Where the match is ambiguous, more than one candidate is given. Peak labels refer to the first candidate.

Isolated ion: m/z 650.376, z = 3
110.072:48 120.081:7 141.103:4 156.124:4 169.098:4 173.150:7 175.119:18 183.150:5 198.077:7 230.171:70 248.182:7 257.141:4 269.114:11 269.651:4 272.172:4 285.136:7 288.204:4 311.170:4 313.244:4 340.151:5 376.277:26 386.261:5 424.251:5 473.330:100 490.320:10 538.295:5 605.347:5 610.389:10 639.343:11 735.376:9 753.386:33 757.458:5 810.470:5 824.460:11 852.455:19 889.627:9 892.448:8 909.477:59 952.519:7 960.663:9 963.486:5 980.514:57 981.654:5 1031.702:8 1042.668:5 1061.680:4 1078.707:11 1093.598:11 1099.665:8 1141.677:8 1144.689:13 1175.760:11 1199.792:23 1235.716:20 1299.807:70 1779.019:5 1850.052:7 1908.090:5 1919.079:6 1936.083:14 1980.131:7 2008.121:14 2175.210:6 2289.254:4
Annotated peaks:
376.277 → y1 +K[+229.1629]
473.330 → y2 +P
610.389 → y3 +H
757.458 → y4 +F
424.251 → b2 +[+229.1629]-GH
538.295 → b3 +N
269.651 → b3^2+
639.343 → b4 +T
753.386 → b5 +N
852.455 → b6 +V
909.477 → b7 +G
980.514 → b8 +A
1093.598 → b9 +I
311.170 → b4-H2O^2+
735.376 → b5-H2O
892.448 → b7-NH3
963.486 → b8-NH3
824.460 → a6
952.519 → a8
257.141 → internal FH-CO
285.136 → internal FH
110.072 → imm(H)
120.081 → imm(F)
230.171 → whole tag
Best candidate: [+229.1629]-GHNTNVGAIVFHPK[+229.1629] - 99%
Formula: C83[13C]8H143N23[15N]2O22
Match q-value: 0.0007
Species: Homo sapiens
Measured neutral mass: 1948.106 Da
Order taken from the database: G1-H2

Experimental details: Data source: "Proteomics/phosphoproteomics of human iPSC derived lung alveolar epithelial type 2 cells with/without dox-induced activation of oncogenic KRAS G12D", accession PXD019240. The sample originates from Homo sapiens. Sample conditions: strain: iPSC line with NKX2-1 GFP and SFTPC tdTomato reporters; material: iPSC-derived alveolar epithelial type 2 cells; genotype: doxycycline-inducible KRAS G12D in AAVS1; extract: whole proteome; tmt mix: doxycycline vs vehicle. Enzyme: trypsin. The peptides were measured on Q Exactive HF-X. Where isotope peaks gave a fragment's charge, it was converted to its singly charged m/z.